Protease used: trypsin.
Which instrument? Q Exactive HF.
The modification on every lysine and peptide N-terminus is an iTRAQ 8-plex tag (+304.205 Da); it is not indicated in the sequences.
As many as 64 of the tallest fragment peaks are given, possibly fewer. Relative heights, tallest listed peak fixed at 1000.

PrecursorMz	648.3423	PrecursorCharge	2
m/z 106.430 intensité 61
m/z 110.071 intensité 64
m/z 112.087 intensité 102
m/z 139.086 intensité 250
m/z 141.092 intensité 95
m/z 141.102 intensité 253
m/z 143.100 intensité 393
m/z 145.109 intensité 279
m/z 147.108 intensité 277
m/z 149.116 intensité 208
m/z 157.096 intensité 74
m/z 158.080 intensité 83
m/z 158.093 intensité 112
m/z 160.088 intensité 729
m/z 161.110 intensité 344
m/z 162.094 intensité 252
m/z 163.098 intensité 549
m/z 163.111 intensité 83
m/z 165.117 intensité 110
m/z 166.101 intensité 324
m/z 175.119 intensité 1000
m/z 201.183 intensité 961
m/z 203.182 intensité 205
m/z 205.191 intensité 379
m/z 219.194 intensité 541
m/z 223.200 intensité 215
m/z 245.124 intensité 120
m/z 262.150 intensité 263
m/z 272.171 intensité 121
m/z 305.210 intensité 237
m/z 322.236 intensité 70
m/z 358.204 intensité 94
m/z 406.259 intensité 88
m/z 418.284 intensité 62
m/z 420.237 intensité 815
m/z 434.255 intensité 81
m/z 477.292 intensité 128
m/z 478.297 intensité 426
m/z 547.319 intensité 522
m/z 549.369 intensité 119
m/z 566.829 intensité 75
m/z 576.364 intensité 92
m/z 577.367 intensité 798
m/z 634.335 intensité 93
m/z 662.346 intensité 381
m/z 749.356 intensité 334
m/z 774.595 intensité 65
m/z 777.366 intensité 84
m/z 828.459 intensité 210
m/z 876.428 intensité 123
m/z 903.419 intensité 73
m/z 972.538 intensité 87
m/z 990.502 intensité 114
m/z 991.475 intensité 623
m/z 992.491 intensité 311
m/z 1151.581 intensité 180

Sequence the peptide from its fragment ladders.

Taking the precursor at m/z 648.3423 with its charge of 2+, we get a neutral mass of 1294.670 Da.

The y series goes from the C-terminus, and its starting value is water plus a proton (19.018):
y1 175.119: +156.101 = R
y2 262.150: +87.031 = S
y? 547.319: +285.169 = a gap (residues unknown)
y? 662.346: +115.027 = D
y? 777.366: +115.020 = D
y? 876.428: +99.062 = V
Last y ion to whole peptide (MH+): 419.25 = D with the terminal +304.21

b series, reading in from the N-terminus, initial value a proton (1.007):
b1 420.237: +419.230 = D with the terminal +304.21
b3 634.335: +214.098 = maybe D + V; order not shown
b4 749.356: +115.021 = D

These singly charged ions give only part of the sequence: DVDD[gap 285.169]SR.

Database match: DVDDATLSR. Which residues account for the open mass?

- ATL: calculated 285.169, observed 285.169
Peptide mass: 1294.667 Da (calculated).

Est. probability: 99%
Matched peaks:
y1	175.119
b1	420.237
y5	547.319
y6	662.346
b4	749.356
y2	262.150
cleaved tag	305.210
y8	876.428
y2-NH3	245.124
y1-NH3	158.093
Imm-R-NH3	112.087
y3-NH3	358.204
b3	634.335
y7	777.366
b6-H2O	903.419